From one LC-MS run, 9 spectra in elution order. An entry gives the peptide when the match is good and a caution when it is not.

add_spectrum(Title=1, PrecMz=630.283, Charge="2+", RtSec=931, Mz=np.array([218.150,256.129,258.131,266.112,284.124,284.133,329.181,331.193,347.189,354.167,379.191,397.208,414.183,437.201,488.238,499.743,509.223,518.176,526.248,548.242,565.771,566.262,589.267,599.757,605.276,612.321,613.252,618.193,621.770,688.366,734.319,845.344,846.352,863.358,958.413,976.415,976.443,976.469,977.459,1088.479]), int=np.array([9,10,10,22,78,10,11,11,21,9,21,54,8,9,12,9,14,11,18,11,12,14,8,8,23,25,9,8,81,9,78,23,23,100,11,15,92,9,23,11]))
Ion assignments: 218.15 = y2 +AK; 347.19 = y3 +E; 605.28 = y5 +EE; 734.32 = y6 +E; 863.36 = y7 +E; 976.44 = y8 +L; 284.12 = b2 +(+26)-EQ; 397.21 = b3 +L; 526.25 = b4 +E; 329.18 = y3-18; 845.34 = y7-18; 266.11 = b2-18; 509.22 = b4-17; 256.13 = a2; 621.77 = precursor-17(2+); 846.35 = y7-18 iso1
Proposed sequence: (+26)-EQLEEEEEAK, 80%

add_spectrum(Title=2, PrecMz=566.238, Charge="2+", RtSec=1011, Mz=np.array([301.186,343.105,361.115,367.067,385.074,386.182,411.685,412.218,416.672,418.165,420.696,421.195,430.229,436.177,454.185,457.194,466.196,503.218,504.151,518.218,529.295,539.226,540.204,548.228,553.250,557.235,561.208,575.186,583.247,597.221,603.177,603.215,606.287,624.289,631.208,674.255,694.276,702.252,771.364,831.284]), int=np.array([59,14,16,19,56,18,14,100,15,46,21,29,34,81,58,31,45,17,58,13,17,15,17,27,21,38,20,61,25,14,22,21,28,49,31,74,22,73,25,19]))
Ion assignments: -
Proposed sequence: no reliable match

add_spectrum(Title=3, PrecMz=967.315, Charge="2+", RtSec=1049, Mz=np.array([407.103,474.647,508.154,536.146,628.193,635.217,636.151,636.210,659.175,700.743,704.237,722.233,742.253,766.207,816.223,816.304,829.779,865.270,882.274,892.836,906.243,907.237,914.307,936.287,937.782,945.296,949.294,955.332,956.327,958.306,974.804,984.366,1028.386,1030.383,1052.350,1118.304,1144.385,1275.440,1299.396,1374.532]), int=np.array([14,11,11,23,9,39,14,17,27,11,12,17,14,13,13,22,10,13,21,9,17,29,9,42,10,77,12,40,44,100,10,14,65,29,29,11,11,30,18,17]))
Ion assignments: 816.30 = y6; 1028.39 = y8 +PD; 1275.44 = y10 +SC(cam); 1374.53 = y11 +V; 829.78 = y13(2+) +ME(al); 407.10 = b3 +C(cam)DM; 659.18 = b5 +E(al)V; 906.24 = b7 +SC(cam); 1118.30 = b9 +PD; 742.25 = y5-17; 914.31 = y7-17; 958.31 = precursor-18(2+)
Proposed sequence: C(cam)DMEVSC(cam)PDGYTC(cam)C(cam)R + an aluminium ion in place of three protons (+23.958 Da) (site open), 40%

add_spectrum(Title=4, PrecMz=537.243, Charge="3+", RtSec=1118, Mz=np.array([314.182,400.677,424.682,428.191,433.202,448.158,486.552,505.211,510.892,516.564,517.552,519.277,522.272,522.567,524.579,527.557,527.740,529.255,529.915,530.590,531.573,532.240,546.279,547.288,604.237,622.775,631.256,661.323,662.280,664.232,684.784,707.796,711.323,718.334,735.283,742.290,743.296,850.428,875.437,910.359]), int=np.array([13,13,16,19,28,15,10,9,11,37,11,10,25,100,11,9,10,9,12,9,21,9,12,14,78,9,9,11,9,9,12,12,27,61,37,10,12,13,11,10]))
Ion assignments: 433.20 = y3 +EER; 546.28 = y4 +L; 661.32 = y5 +D; 875.44 = y7 +IT; 604.24 = b5; 735.28 = b6 +M; 424.68 = b7(2+) +I; 529.26 = y4-17; 531.57 = precursor-17(3+)
Proposed sequence: NKHEAMITDLEER with an aluminium ion in place of three protons (+23.958 Da) (unlocalised), 90%
Protein match: Myosin-9 (MYH9, P35579) | Organism: Homo sapiens

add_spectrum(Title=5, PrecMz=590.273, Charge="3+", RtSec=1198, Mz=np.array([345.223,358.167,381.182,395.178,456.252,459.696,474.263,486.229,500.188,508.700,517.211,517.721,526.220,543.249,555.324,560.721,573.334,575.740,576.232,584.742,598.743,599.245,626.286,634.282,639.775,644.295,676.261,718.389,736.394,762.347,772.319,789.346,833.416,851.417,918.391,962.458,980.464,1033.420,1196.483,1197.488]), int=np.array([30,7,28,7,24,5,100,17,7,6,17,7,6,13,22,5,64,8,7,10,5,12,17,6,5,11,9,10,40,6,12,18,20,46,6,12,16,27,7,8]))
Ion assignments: 345.22 = y3 +GLR; 474.26 = y4 +E; 573.33 = y5 +V; 736.39 = y6 +Y; 851.42 = y7 +D; 980.46 = y8 +E; 358.17 = b3 +NKD; 486.23 = b4 +Q; 543.25 = b5 +G; 626.29 = b6 +T(-h2o); 789.35 = b7 +Y; 395.18 = b7(2+); 918.39 = b8 +E; 459.70 = b8(2+); 1033.42 = b9 +D; 517.21 = b9(2+); 1196.48 = b10 +Y; 598.74 = b10(2+); 456.25 = y4-18; 555.32 = y5-18; 718.39 = y6-18; 833.42 = y7-18; 962.46 = y8-18; 526.22 = b5-17; 772.32 = b7-17; 508.70 = b9-17(2+); 1197.49 = b10 iso1
Proposed sequence: NKDQGT(-h2o)YEDYVEGLR, 75%

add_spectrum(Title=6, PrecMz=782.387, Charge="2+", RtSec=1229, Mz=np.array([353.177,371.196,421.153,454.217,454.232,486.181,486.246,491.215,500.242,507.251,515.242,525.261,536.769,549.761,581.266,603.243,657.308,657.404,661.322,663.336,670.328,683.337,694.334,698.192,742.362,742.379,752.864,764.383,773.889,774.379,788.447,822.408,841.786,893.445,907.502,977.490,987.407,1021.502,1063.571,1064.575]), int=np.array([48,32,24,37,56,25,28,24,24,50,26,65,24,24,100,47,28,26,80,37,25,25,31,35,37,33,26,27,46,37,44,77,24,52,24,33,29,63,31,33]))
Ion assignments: 581.27 = y4; 822.41 = y6 +QL; 893.45 = y7 +A; 1021.50 = y8 +Q; 661.32 = y11(2+) +QTA; 353.18 = b3-18; 454.23 = b4-18; 525.26 = b5-18
Proposed sequence: ELQTAQAQLSEW(kyn)R, 85%
Backbone bonds with an ion: 5 of 12 | Protein match: Myosin-14 (MYH14, Q7Z406) | Organism: Homo sapiens | Order not fixed by the main ion series: E1-L2, Q3-A5, Q8-L9, S10-R13

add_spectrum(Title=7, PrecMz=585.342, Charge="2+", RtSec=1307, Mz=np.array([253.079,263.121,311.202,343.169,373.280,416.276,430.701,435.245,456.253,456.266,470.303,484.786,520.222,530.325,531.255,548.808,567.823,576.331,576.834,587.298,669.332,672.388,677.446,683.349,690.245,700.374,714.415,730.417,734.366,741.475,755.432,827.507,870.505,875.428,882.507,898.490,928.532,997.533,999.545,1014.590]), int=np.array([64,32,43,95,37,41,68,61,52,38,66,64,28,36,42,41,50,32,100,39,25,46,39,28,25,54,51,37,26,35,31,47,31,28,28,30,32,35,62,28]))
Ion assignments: 470.30 = y4; 714.42 = y6 +PF; 827.51 = y7 +L; 999.55 = y9 +GD; 343.17 = b3 +R(me)GD; 456.25 = b4 +L; 700.37 = b6 +PF; 683.35 = b6-17; 576.33 = precursor-18(2+)
Proposed sequence: R(me)GDLPFVVPR, 40%

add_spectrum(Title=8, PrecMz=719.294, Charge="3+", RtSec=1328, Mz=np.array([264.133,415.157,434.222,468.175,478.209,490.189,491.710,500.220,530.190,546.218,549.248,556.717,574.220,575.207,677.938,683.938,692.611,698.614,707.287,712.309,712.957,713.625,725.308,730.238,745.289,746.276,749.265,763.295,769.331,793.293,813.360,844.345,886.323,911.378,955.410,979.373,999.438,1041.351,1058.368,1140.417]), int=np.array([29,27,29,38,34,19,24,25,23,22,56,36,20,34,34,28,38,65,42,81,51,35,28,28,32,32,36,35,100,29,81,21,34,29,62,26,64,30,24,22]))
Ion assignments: 434.22 = y4; 549.25 = y5 +D; 712.31 = y6 +Y; 813.36 = y7 +T; 999.44 = y8 +W; 500.22 = y8(2+); 730.24 = b6; 886.32 = b8 +GV; 1058.37 = b10 +DG; 491.71 = y8-17(2+); 1041.35 = b10-17; 1140.42 = b11-17; 264.13 = a2; 713.63 = precursor-17(3+)
Proposed sequence: QYANDNGVDGVWTYDDATK, carrying an aluminium ion in place of three protons (+23.958 Da) at an undetermined site, 40%

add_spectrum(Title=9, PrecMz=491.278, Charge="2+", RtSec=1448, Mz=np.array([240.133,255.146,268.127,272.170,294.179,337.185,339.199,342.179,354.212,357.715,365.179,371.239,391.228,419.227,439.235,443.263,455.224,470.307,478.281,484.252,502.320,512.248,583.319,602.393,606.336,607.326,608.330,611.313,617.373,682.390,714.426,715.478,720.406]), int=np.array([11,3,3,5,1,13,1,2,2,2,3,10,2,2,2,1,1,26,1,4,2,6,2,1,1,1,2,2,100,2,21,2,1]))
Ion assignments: 272.17 = y2 +PR; 371.24 = y3 +V; 470.31 = y4 +V; 617.37 = y5 +F; 714.43 = y6 +P; 357.72 = y6(2+); 268.13 = b3 +GD(-h2o)L; 365.18 = b4 +P; 512.25 = b5 +F; 611.31 = b6 +V; 255.15 = y2-17; 354.21 = y3-17; 240.13 = a3; 337.19 = a4; 484.25 = a5; 583.32 = a6; 443.26 = PFVV internal; 455.22 = D(-h2o)LPF internal
Proposed sequence: GD(-h2o)LPFVVPR, 85%
Backbone bonds with an ion: 5 of 8 | Protein match: Myosin-9 (MYH9, P35579) | Organism: Homo sapiens | Order not fixed by the main ion series: G1-L3, P8-R9

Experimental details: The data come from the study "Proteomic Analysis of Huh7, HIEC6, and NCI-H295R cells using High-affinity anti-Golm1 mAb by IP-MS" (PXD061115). organism=Homo sapiens. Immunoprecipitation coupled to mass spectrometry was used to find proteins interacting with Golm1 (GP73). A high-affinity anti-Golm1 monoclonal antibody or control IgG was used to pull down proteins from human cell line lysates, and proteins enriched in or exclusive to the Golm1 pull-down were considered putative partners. Conditions of this sample: strain: NCI-H295R; treatment: control IgG pull-down; extract: immunoprecipitation. Proteins were digested with trypsin. Instrument for these spectra: Bruker Daltonics timsTOF series.